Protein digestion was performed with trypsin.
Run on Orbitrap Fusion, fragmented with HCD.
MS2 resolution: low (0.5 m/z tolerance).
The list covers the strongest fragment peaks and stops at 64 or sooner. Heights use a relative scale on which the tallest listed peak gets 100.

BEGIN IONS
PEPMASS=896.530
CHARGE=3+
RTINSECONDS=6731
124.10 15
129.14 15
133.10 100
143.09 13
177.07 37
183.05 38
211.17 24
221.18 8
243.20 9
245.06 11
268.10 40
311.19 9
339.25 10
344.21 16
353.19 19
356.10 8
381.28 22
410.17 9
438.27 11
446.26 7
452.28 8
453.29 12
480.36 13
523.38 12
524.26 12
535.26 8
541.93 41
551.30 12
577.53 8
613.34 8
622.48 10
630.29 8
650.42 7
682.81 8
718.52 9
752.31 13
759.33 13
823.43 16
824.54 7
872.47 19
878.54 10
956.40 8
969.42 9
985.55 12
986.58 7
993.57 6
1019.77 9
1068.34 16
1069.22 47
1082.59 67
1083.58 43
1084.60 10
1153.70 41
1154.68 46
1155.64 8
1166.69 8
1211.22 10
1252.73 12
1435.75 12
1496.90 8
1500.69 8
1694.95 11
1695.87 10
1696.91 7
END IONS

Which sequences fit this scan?
GLPLGLVTNKPTPFVAPLLEALDIAK - very high, 99%

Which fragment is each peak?
129.14 (y1-H2O); 143.09 (a2); 268.10 (b3); 353.19 (a4); 381.28 (b4); 438.27 (b5); 446.26 (y4); 523.38 (a6); 541.93 (y10^2); 551.30 (b6); 577.53 (y11^2); 613.34 (y6-NH3); 622.48 (a7); 630.29 (y6); 650.42 (b7); 718.52 (b14^2); 759.33 (y7); 872.47 (y8); 969.42 (y18^2); 985.55 (y9); 986.58 (y9+i); 993.57 (b10); 1019.77 (y19^2); 1069.22 (y20^2); 1082.59 (y10); 1083.58 (y10+i); 1153.70 (y11); 1252.73 (y12); 1435.75 (b14); 1496.90 (y14); 1694.95 (y16); 1695.87 (y16+i)

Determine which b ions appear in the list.
b3, b4, b5, b6, b7, b10 and b14.

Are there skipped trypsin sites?
None present.